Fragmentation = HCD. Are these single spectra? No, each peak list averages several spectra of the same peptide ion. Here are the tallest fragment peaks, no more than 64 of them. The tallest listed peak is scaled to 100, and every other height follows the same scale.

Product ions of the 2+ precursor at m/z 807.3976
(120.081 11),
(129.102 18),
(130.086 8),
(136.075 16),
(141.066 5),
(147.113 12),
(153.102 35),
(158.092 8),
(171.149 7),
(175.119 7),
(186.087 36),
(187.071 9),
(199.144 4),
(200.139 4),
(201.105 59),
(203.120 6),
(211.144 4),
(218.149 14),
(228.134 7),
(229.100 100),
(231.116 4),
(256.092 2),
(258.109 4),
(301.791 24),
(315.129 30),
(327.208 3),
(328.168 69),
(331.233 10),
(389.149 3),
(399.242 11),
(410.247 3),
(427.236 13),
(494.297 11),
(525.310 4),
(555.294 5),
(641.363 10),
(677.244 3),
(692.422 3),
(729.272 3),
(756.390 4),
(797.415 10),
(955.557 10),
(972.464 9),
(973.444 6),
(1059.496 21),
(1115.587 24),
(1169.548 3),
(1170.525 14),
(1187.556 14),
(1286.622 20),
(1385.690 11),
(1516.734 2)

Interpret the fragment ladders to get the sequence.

Precursor m/z 807.3976, charge 2+, neutral mass 1612.781 Da.

From a start of water plus a proton (19.018), the y ions read from the C-terminal end:
y1 147.113: +128.095 = K
y2 218.149: +71.036 = A
y3 331.233: +113.084 = L/I
y4 494.297: +163.064 = Y
y5 641.363: +147.066 = F
y6 756.390: +115.027 = D
y8 972.464: +216.074 = a gap that fits C + L/I, or D + T, or E + S (order open)
y9 1059.496: +87.032 = S
y10 1187.556: +128.060 = Q
y11 1286.622: +99.066 = V
y12 1385.690: +99.068 = V
y13 1516.734: +131.044 = M
End of the y ladder to MH+: 97.05 = P

With a proton (1.007) as the starting point, the b ladder from the N-terminus reads:
b2 229.100: +228.093 = a gap that fits D + L/I, or E + V, or M + P, or N + N (order open)
b3 328.168: +99.068 = V
b4 427.236: +99.068 = V
b5 555.294: +128.058 = Q

Partial sequence: PMVVQS(216.074 Da)DFYLAK. Read L as L or I.

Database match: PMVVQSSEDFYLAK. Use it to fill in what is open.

SE weighs 216.075, for the gap of 216.074.
Peptide mass: 1612.781 Da (calculated).

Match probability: 0.99
Peak labels:
120.081,imm(F)
129.102,y1-H2O
130.086,y1-NH3
136.075,imm(Y)
147.113,y1
171.149,int. VV-CO
199.144,int. VV
200.139,y2-H2O
201.105,a2
203.120,int. MV-CO
218.149,y2
228.134,int. VQ
229.100,b2
231.116,int. MV
328.168,b3
331.233,y3
399.242,a4
427.236,b4
494.297,y4
555.294,b5
641.363,y5
756.390,y6
972.464,y8
1059.496,y9
1169.548,y10-H2O
1170.525,y10-NH3
1187.556,y10
1286.622,y11
1385.690,y12
1516.734,y13